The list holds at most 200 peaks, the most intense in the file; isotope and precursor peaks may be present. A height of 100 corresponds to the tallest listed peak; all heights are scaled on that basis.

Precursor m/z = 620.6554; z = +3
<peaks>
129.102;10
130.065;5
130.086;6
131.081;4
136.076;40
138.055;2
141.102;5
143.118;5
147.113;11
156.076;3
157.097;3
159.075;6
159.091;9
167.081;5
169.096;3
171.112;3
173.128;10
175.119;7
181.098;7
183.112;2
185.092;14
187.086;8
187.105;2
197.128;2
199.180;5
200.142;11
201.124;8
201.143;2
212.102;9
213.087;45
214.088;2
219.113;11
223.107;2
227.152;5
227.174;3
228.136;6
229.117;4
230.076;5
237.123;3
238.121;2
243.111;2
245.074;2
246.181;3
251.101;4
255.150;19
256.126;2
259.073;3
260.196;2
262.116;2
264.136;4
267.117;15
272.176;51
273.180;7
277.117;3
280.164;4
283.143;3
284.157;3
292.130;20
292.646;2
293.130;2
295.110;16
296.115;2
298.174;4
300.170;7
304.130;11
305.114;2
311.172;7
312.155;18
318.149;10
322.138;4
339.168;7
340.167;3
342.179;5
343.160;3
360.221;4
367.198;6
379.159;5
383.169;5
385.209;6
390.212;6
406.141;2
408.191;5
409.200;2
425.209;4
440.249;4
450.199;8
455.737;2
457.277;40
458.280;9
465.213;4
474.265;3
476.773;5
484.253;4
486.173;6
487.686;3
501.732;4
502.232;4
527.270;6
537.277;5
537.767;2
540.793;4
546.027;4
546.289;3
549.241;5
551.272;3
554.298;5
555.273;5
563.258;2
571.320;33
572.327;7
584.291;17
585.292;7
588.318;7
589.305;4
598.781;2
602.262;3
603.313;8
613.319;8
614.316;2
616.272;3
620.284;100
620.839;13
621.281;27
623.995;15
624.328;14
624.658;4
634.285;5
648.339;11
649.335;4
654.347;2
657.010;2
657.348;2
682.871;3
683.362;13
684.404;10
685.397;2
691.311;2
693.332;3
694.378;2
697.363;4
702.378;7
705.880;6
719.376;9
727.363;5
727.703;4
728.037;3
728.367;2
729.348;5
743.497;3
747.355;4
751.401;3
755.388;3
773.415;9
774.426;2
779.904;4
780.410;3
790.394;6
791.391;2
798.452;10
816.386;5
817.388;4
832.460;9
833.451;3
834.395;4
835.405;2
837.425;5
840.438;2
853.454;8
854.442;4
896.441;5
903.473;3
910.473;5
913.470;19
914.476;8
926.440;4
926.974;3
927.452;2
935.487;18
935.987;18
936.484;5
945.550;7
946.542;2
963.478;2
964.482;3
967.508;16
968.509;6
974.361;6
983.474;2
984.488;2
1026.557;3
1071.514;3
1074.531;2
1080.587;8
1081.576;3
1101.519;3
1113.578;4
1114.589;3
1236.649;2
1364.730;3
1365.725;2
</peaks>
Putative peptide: ASYQPSLSIDNINPNVK (0.99)
PTMs: none | Chemical formula: C81H130N22O28 | Mass error: +1.0 ppm | Matched intensity: 27% | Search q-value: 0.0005 | Observed mass: 1858.944 Da | Peptide ends: one end was not made by the enzyme | Stretches of unproven order: A1-S2, P5-S6
Fragment matches:
  457.277 y4
  136.076 immonium Y
  571.320 y5
  913.470 y8
  147.113 y1
  304.130 b3-H2O
  648.339 y12-H2O(2+)
  798.452 y7
  684.404 y6
  129.102 y1-H2O
  719.376 a7
  458.280 y4 isotope
  613.319 internal-PSLSID
  914.476 y8 isotope
  450.199 b4
  311.172 internal-PNV
  572.327 y5 isotope
  159.075 b2
  705.880 y13(2+)
  130.086 y1-NH3
  385.209 internal-PSLS
  554.298 y5-NH3
  729.348 b7-H2O
  896.441 y8-NH3
  816.386 b8-H2O
  342.179 internal-NIN
  634.285 b6
  379.159 internal-SYQ
  280.164 internal-PSL-H2O
  834.395 b8
  298.174 internal-PSL
  322.138 b3
  747.355 b7
  1113.578 y10
  817.388 b8-H2O isotope
  440.249 y4-NH3
  360.221 y3
  131.081 a2
  697.363 y13-NH3(2+)
  343.160 internal-IDN
  1114.589 y10 isotope
  616.272 b6-H2O
  1026.557 y9
  246.181 y2
  835.405 b8 isotope

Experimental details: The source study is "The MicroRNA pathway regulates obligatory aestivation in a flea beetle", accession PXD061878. The sample derives from Psylliodes chrysocephalus. Protease used: trypsin. Spectra were recorded on Q Exactive using HCD fragmentation.